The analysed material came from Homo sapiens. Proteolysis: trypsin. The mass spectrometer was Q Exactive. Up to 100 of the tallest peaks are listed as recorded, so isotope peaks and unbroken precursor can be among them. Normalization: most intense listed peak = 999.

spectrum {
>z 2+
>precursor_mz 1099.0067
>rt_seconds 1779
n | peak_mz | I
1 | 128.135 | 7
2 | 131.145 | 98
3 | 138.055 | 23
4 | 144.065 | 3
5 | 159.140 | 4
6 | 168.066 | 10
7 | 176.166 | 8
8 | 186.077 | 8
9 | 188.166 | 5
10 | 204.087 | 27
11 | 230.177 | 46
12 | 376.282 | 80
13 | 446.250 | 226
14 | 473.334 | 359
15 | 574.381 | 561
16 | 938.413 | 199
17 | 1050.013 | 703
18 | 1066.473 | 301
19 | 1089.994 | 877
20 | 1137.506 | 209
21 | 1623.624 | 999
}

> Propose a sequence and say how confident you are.
1. (+229.16)-TDSC(+57.02)SSAQAQY(+79.97)DTPK(+229.16): strong

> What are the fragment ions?
y1 at 376.282, y2 at 473.334, y3 at 574.381, b2 at 446.250, b7 at 938.413, b8 at 1066.473, b9 at 1137.506, b12 at 1623.624, p-H3PO4++ at 1050.013, p-H2O++ at 1089.994, reporter at 128.135, reporter at 131.145

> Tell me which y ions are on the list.
y1, y2 and y3.

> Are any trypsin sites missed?
No site was missed.